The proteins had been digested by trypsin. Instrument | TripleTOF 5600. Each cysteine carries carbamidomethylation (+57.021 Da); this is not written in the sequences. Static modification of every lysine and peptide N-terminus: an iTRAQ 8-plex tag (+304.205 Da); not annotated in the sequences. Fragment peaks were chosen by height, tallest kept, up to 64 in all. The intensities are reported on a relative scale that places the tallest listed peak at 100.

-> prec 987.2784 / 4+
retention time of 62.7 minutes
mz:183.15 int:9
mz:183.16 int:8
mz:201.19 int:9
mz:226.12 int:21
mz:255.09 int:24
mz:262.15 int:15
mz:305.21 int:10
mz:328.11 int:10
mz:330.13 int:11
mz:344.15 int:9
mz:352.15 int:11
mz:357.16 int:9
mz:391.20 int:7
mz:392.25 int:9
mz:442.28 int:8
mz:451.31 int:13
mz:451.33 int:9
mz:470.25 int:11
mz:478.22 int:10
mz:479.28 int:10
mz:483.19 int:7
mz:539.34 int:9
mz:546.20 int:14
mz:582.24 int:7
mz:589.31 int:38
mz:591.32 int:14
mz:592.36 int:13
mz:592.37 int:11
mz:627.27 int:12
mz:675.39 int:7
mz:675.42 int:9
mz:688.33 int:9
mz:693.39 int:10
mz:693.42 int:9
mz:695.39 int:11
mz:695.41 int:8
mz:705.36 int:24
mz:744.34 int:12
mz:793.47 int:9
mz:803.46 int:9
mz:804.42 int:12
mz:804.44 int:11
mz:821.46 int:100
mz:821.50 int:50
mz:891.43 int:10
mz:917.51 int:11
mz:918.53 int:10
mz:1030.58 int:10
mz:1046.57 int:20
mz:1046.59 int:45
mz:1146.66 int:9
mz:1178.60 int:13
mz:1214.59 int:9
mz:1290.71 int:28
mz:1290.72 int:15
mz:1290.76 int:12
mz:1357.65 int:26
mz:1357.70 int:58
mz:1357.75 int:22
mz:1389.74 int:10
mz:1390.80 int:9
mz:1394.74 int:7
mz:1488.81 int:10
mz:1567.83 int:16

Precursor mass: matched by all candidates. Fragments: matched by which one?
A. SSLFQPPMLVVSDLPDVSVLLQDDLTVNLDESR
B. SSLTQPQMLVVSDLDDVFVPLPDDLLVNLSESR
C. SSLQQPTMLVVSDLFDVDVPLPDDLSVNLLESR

B, that is, SSLTQPQMLVVSDLDDVFVPLPDDLLVNLSESR. Count the b and y ions that match: 7 for A, 18 for B and 12 for C.

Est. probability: 0.99
Marked peaks: 226.12 (internal-QP), 262.15 (y2), 305.21 (whole tag), 328.11 (internal-PDD), 344.15 (internal-DLD), 391.20 (y3), 392.25 (b1), 478.22 (y4), 479.28 (b2), 591.32 (y5), 592.36 (b3), 675.39 (b4-H2O), 688.33 (y6-NH3), 705.36 (y6), 793.47 (a5), 803.46 (b5-H2O), 804.42 (y7), 804.44 (b5-NH3), 821.46 (b5), 917.51 (y8), 918.53 (b6), 1030.58 (y9), 1046.57 (b7), 1290.71 (b9), 1357.70 (y12), 1488.81 (b11), 1567.83 (y14)